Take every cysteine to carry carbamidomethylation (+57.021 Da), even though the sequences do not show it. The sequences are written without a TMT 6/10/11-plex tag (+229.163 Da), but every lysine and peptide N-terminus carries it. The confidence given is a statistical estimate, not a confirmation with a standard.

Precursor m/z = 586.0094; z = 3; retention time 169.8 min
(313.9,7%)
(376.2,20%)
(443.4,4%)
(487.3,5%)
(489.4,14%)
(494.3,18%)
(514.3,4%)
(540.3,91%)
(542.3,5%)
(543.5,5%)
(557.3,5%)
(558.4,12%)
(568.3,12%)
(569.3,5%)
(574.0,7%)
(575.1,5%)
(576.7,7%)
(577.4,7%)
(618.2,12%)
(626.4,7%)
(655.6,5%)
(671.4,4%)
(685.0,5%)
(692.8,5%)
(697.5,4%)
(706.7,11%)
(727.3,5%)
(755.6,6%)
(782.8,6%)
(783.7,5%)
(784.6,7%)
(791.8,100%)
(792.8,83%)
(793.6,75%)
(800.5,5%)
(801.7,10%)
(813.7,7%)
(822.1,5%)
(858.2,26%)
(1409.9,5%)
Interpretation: DTRESQLAHIK
Certainty: very high, 99%
Formula: C70[13C]8H132N20[15N]2O23; Theoretical neutral mass: 1755.0045 Da; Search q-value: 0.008; Precursor neutral mass: 1755.006 Da; Order not fixed by the main ion series: T2-L7
Peak annotations: y1 (376.2), y2 (489.4), y10++ (706.7), y3 (626.4), b5-H2O (800.5), y4 (697.5)

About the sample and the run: Organism: Mus musculus. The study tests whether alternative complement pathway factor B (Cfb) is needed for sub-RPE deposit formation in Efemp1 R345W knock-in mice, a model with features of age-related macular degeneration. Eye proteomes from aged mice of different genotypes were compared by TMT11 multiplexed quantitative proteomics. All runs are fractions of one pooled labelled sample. Protein cleavage by trypsin. Fragmentation by CID; spectra measured on Orbitrap Fusion Lumos. Fragment m/z values are accurate only to about 0.5.